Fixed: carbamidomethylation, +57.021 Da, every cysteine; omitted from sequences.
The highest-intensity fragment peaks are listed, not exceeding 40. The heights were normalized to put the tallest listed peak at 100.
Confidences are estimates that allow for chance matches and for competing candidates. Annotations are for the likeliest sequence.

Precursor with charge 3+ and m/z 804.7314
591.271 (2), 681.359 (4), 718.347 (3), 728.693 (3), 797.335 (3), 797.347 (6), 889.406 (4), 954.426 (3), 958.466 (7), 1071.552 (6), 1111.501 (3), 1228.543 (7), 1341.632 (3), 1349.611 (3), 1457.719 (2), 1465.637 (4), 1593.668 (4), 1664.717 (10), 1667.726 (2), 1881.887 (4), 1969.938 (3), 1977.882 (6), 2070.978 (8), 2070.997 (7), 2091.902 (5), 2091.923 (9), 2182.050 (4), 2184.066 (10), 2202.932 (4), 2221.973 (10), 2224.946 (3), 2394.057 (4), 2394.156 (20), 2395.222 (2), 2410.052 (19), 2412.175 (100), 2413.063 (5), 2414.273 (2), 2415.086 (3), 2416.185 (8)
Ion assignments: y5 (681.36), y7 +NY (958.47), y8 +I (1071.55), y17 (1969.94), y18 +T (2070.98), y19 +I (2184.07), y19+++ (728.69), b12 (1228.54), b13 +L (1341.63), precursor (2412.18)
Best hit: EVITSHDSSTNGLINYYKENK, 0.90
Molecular formula: C104H162N28O38
Theoretical neutral mass: 2411.1605 Da
Error: +4.9 ppm
Bond coverage: 7 of 20
Protein: Glucose-6-phosphate isomerase (pgi, A0A3M7TDS9)
Location: 526-546
Organism: Chryseobacterium nematophagum
Neutral mass: 2411.172 Da

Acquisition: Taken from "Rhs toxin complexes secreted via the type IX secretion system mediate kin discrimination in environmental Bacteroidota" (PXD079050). This one is from Chryseobacterium nematophagum. Conditions of this sample: material: culture supernatant (secreted proteins); time: overnight culture; extract: TCA precipitation. Cleaved with trypsin. Instrument for these spectra: timsTOF HT.